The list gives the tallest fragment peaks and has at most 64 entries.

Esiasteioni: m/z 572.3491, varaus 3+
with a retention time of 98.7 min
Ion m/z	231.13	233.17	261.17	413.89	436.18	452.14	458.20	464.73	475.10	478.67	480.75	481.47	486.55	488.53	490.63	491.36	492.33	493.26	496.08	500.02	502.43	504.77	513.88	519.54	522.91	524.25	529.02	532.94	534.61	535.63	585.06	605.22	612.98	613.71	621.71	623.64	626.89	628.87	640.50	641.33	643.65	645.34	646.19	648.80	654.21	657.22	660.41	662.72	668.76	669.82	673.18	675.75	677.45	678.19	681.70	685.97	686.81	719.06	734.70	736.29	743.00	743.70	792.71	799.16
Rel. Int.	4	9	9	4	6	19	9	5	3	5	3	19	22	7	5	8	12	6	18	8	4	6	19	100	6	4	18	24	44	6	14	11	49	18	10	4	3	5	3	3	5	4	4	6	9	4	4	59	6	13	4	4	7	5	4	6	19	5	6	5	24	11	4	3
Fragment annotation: 612.98 -> b11 2+ | 743.00 -> b13 2+ | 686.81 -> b12 2+ | 492.33 -> b9 2+ | 458.20 -> b12 3+ | 491.36 -> y4 | 231.13 -> y2
Putative IDs:
  DRGRISLANIKFLVL | probable, 90%
Chemical formula: C78H135N23O20; Theoretical neutral mass: 1714.0254 Da; Mass error: +0.1 ppm; Intensity explained: 16%; Bond coverage: 4 of 14; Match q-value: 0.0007; Protein match: ATP-dependent RNA helicase ded1 (ded1, O13370); Protein positions: 321-335

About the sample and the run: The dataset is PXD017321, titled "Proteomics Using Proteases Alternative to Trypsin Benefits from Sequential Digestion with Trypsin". The sample was sourced from Schizosaccharomyces pombe OY26. Recorded with CID fragmentation (instrument: LTQ Orbitrap Elite). Expect fragment mass errors of up to 0.5 m/z.